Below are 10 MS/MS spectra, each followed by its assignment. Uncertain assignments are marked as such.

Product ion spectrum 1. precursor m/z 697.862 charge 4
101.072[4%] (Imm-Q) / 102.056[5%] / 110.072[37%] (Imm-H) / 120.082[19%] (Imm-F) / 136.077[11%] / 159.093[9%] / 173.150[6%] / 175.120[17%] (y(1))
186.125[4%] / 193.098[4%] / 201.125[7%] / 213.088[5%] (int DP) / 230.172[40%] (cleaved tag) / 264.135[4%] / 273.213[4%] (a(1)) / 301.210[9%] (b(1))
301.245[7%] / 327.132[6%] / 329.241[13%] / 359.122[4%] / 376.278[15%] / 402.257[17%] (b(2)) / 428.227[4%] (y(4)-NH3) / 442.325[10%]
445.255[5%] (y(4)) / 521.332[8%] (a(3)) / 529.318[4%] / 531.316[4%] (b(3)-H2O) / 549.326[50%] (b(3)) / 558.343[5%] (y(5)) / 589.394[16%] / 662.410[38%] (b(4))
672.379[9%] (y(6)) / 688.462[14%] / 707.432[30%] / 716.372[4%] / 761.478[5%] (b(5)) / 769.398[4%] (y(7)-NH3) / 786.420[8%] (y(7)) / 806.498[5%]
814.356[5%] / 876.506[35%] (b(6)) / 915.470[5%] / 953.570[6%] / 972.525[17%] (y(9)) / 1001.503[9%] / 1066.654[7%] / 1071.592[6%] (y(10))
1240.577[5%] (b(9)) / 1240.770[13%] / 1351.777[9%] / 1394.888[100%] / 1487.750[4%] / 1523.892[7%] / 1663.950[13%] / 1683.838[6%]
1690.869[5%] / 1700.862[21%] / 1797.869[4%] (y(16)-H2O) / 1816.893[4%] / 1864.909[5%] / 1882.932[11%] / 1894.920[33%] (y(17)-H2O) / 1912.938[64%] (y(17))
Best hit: [TMT6plex]-ATFIVDPDNVIQHVSVNNLNVGR with a calcium ion in place of two protons (+37.947 Da) (unlocalised), highly likely, 90%

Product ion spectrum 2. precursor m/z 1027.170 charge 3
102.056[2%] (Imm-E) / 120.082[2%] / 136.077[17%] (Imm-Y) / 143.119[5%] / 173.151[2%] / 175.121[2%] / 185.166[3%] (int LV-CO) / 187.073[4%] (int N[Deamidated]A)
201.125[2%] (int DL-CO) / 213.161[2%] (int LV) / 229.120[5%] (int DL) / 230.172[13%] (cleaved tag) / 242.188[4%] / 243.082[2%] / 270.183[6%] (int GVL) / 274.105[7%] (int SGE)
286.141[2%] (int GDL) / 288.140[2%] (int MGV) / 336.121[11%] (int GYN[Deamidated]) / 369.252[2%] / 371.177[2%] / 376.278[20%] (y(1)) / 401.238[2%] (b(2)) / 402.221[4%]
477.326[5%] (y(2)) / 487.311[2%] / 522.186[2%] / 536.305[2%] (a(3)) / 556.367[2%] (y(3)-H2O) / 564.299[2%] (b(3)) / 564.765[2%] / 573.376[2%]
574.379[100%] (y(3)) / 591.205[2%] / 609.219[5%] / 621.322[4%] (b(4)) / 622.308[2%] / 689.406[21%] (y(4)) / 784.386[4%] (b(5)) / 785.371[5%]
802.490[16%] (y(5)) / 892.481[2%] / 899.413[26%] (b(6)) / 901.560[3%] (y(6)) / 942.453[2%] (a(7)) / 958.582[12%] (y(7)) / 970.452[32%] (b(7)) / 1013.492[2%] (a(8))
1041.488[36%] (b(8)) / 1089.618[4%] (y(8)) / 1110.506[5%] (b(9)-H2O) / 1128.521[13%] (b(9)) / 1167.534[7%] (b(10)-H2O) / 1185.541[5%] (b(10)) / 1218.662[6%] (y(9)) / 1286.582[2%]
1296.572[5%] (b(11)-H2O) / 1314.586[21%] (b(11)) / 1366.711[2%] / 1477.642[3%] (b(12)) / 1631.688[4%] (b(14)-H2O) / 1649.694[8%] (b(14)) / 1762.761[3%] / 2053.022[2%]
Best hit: [TMT6plex]-GNYGYN[Deamidated]AASGEYGDLVEMGVLDPTK[TMT6plex], highly likely, 85%; alternatively [TMT6plex]-GN[Deamidated]YGYNAASGEYGDLVEMGVLDPTK[TMT6plex], less likely, 5%
Too few site-determining ions to place the modification firmly.
Modified residues: a TMT 6/10/11-plex tag on the N-terminus, deamidation on N6 and a TMT 6/10/11-plex tag on K25; Intensity explained: 88%

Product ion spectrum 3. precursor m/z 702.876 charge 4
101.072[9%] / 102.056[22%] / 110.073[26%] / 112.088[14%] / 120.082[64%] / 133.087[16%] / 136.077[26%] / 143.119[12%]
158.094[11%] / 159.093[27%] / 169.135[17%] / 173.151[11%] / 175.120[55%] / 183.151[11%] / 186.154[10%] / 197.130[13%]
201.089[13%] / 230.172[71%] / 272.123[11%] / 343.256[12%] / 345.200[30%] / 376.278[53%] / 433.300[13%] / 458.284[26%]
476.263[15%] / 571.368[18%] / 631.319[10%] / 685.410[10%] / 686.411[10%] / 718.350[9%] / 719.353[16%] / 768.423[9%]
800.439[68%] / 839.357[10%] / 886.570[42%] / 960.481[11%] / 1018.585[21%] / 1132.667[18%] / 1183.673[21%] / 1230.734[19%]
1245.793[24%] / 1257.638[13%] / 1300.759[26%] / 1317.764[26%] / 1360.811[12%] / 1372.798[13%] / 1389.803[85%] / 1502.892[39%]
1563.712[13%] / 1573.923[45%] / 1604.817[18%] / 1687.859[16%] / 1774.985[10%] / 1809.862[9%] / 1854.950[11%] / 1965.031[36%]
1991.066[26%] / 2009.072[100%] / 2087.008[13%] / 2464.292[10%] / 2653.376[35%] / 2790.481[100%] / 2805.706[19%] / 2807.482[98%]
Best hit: unknown

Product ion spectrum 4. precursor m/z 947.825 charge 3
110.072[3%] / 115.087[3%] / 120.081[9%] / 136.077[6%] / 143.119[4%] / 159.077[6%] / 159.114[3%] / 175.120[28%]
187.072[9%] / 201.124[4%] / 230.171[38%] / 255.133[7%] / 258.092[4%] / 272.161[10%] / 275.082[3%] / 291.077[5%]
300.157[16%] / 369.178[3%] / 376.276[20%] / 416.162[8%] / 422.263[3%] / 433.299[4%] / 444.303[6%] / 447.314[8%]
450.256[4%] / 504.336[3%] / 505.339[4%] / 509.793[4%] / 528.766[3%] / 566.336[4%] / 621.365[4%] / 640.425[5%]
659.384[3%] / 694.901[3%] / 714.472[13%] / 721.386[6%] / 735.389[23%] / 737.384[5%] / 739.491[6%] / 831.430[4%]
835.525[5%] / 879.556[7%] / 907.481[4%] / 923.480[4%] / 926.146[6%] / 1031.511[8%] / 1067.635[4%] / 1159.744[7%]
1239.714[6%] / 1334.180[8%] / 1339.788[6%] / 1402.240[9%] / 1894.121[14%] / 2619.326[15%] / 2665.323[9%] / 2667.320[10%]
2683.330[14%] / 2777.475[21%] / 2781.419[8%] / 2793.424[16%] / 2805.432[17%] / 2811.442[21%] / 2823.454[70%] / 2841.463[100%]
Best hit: unidentified

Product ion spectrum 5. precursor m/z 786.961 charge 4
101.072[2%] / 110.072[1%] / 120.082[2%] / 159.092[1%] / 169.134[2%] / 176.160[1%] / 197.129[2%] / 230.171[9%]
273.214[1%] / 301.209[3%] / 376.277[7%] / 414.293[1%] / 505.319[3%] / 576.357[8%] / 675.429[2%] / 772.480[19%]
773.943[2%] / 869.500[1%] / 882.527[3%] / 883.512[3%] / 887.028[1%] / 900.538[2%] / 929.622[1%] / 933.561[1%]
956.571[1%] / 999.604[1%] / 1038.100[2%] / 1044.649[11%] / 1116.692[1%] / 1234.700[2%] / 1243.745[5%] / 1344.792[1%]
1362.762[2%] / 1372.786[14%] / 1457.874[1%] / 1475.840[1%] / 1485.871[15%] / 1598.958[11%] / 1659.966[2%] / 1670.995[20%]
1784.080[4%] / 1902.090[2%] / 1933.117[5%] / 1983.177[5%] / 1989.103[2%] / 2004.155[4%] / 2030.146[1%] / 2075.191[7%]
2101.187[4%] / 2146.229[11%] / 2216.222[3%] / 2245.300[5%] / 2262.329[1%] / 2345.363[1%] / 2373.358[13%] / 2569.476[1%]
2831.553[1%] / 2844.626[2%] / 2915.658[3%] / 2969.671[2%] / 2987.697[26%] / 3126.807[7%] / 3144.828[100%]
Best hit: unidentified

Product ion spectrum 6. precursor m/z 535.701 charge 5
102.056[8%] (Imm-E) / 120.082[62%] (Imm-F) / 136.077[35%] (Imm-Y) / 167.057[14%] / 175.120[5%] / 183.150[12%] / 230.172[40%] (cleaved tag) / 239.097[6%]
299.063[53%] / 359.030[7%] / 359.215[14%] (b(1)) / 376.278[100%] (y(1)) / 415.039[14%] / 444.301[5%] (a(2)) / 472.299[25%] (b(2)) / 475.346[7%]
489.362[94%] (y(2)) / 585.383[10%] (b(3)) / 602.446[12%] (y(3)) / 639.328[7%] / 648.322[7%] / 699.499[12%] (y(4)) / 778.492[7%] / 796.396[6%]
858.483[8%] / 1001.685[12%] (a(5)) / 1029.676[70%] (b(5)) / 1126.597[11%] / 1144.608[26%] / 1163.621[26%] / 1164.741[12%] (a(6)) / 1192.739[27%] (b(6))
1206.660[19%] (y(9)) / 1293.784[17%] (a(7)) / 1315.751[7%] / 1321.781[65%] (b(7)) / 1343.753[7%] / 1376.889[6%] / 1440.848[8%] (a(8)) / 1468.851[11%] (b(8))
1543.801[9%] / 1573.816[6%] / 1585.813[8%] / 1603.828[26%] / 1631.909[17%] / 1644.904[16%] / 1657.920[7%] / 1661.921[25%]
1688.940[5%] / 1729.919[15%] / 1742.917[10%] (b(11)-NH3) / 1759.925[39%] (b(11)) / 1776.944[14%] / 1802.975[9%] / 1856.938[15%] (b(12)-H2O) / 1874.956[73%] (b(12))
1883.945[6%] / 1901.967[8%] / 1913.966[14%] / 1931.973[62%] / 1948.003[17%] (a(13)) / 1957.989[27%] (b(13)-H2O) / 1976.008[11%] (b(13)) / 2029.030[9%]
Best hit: [TMT6plex]-ELLSK[TMT6plex]YEFPGDDTPIIK[TMT6plex] with a sodium ion in place of a proton (+21.982 Da) (unlocalised), highly likely, 90%

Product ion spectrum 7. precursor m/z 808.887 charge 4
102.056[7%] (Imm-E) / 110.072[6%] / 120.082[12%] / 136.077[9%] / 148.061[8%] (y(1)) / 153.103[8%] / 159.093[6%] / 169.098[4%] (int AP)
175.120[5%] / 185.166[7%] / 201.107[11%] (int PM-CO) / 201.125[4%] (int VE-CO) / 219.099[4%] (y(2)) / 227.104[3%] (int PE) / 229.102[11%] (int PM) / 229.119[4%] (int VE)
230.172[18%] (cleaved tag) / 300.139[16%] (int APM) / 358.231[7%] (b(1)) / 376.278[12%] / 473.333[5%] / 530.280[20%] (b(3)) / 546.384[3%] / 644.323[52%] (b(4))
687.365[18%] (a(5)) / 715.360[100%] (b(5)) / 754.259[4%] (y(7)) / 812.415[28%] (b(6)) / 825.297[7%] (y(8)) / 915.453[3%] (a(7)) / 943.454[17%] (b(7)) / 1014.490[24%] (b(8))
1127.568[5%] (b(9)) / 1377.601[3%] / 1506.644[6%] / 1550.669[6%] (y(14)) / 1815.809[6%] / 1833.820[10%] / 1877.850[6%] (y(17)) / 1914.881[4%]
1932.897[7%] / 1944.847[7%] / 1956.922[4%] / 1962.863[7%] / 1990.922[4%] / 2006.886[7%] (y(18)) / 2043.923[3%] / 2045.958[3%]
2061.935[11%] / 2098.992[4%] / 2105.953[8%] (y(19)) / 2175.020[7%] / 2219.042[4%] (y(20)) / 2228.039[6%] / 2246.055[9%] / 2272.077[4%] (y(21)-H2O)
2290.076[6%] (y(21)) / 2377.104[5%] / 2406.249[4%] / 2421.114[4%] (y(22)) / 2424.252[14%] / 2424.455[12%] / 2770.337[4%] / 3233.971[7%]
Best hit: [TMT6plex]-QGDNAPMALVELVDRPEITEAPAEEAAE + a potassium ion in place of a proton (+37.956 Da) (site open), highly likely, 90%

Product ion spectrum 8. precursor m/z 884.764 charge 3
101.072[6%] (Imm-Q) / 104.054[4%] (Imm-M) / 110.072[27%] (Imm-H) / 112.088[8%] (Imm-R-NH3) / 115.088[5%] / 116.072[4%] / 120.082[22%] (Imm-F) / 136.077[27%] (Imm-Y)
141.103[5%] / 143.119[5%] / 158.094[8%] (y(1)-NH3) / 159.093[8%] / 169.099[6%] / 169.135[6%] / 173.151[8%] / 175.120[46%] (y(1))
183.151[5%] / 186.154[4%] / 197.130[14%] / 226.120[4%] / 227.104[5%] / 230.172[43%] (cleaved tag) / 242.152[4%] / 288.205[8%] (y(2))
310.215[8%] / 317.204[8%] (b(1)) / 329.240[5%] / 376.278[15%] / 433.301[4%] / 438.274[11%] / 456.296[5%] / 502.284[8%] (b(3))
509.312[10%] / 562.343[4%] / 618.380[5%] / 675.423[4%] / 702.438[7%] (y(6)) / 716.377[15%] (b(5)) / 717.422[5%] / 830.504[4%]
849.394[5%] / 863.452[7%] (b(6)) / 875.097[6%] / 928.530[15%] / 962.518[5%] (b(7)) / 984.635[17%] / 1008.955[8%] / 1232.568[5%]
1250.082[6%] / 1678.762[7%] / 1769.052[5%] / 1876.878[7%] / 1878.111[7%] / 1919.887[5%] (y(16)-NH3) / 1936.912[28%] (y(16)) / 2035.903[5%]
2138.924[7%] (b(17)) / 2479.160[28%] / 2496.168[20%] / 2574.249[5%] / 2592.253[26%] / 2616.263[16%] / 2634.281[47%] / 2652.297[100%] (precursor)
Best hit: [TMT6plex]-SQGVDFVYFGGYHPEMGLLLR with a calcium ion in place of two protons (+37.947 Da) (unlocalised), about even, 40%

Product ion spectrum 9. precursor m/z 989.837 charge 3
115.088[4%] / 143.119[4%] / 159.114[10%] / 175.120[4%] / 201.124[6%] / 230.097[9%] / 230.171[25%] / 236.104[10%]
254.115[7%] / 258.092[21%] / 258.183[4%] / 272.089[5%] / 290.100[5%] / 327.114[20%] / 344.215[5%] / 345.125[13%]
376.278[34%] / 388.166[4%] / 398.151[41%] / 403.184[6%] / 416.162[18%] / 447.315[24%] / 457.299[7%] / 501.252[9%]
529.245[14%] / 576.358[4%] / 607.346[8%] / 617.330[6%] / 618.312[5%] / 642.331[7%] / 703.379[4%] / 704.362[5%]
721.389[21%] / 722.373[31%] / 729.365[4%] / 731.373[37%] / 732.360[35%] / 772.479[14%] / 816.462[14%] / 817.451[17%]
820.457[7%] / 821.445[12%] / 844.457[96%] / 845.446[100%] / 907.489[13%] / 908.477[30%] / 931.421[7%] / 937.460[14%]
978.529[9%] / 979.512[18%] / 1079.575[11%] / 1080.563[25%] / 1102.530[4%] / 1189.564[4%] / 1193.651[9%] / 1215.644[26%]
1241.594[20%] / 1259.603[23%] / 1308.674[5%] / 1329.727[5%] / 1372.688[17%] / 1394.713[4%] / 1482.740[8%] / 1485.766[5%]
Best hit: no confident match

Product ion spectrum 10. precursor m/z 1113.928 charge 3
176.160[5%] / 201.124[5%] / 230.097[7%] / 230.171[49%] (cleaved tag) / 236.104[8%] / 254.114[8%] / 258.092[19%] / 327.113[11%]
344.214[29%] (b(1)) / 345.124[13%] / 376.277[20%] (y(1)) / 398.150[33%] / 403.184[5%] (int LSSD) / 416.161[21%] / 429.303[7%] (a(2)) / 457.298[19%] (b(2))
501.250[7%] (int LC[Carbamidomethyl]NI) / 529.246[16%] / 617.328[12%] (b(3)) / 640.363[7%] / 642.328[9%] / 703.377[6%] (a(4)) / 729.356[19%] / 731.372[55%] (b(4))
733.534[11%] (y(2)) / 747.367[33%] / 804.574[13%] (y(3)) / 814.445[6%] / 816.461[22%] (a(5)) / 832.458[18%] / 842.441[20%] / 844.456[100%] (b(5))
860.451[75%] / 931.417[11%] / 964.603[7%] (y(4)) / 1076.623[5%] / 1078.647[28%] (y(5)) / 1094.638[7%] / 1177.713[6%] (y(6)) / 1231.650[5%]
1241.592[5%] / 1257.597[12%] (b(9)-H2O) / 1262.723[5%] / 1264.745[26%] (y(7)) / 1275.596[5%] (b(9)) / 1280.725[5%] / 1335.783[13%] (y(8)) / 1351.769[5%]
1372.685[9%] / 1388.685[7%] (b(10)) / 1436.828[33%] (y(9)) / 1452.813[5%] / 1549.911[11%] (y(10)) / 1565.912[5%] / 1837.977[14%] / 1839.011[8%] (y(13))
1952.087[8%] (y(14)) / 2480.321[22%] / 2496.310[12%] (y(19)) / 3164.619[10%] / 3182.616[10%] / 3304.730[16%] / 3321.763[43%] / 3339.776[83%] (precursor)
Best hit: [TMT6plex]-NLC[Carbamidomethyl]NIP[Oxidation]C[Carbamidomethyl]SALLSSDITASVNC[Carbamidomethyl]AK[TMT6plex]K[TMT6plex], more likely than not, 65%

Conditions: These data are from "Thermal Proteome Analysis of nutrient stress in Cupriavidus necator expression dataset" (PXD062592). The sample was prepared from Cupriavidus necator H16. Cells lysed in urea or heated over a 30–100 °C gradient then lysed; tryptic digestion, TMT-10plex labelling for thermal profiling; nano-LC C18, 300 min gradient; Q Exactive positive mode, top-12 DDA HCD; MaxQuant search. The proteins were cleaved with trypsin. Instrument used: Q Exactive. Multiply charged fragments may be listed at their singly charged m/z, since the data were charge-deconvoluted.